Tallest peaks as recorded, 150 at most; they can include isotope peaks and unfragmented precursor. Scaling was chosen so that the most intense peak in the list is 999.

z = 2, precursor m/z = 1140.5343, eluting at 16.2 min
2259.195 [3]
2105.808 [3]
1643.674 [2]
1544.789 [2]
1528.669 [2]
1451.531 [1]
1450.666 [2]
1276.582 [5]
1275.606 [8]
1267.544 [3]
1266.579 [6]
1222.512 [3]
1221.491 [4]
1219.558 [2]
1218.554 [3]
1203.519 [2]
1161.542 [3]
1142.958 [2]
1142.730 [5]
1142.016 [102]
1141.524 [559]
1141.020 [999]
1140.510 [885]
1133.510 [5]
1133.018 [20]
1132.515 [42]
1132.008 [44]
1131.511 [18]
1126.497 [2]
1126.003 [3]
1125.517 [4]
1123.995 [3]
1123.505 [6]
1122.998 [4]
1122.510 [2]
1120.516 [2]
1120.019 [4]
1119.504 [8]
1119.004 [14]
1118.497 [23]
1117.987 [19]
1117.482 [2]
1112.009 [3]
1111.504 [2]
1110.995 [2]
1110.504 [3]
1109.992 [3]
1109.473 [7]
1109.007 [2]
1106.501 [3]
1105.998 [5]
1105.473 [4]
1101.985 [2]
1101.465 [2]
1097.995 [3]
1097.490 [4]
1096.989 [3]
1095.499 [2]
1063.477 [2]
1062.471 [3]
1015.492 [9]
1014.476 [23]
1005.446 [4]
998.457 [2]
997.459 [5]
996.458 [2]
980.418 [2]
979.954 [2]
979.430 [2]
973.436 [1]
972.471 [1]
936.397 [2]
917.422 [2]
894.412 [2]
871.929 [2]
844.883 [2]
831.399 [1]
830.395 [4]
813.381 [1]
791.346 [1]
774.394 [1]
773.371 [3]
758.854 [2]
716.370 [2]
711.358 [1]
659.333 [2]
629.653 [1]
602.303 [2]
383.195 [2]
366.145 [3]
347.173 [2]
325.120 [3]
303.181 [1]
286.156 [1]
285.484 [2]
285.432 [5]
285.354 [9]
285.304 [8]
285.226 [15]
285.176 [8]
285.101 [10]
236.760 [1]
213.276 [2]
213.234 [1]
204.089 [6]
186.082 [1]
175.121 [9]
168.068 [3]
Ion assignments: {"175.121": "y1", "303.181": "y2", "602.303": "y6", "659.333": "y7", "773.371": "y9", "830.395": "y10", "917.422": "y11", "1014.476": "y12", "1161.542": "y13", "1218.554": "y14", "1275.606": "y15", "973.436": "y24²⁺", "1005.446": "b13", "1062.471": "b14", "1266.579": "b16", "1450.666": "b18", "286.156": "y2-NH3", "813.381": "y10-NH3", "996.458": "y12-H2O", "997.459": "y12-NH3", "1101.465": "b15-H2O", "980.418": "b26-H2O²⁺", "1131.511": "prec-H2O²⁺", "1132.008": "prec-NH3²⁺", "831.399": "y10 13C", "998.457": "y12-NH3 13C", "1063.477": "b14 13C", "1132.515": "prec-NH3²⁺ 13C", "1133.018": "prec-NH3²⁺ 13C2", "1133.510": "prec-NH3²⁺ 13C3", "1219.558": "y14 13C"}
ID: GGYGGGGSGGGGR[Dimethyl]GGFPSGGGGGGGQQR
How sure: outside chance, 30%
Other possibilities: another sequence or form - favoured, 70%

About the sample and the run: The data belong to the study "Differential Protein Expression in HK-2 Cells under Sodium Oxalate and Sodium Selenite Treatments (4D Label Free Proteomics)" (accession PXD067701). The origin of the sample is Homo sapiens. Conditions of this sample: strain: HK-2; material: cells. The digesting enzyme was trypsin. Instrument used: Q Exactive. Fragmentation used: HCD.